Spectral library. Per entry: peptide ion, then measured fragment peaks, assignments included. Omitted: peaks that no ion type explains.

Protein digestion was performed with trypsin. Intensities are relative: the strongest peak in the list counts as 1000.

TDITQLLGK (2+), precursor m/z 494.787
(84.079, 159) [imm(K-NH3)] (86.094, 676) [imm(L/I)] (129.102, 302) [y1-H2O] (130.087, 111) [y1-NH3] (147.108, 144) [y1]
(186.121, 159) [y2-H2O] (189.085, 286) [a2] (197.127, 302) [internal-IT-H2O] (204.129, 561) [y2] (214.152, 190) [internal-QL-CO]
(215.135, 111) [internal-IT] (217.077, 514) [b2] (229.120, 79) [internal-DI] (230.110, 1000) [internal-TQ] (242.149, 124) [internal-QL]
(312.155, 95) [b3-H2O] (317.219, 540) [y3] (325.185, 351) [internal-ITQ-H2O] (343.195, 779) [internal-ITQ] (430.308, 333) [y4]
(456.282, 143) [internal-ITQL] (541.335, 144) [y5-NH3] (558.367, 96) [y5] (659.411, 566) [y6] (772.500, 255) [y7]
Conf.: 99%

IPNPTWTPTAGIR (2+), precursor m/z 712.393
(86.095, 200) [imm(L/I)] (212.100, 1000) [internal-PN] (614.365, 815) [y6] (715.414, 750) [y7] (901.488, 303) [y8]
(984.537, 150) [y9-H2O] (1002.543, 200) [y9] (1213.636, 300) [y11]
Conf.: 99%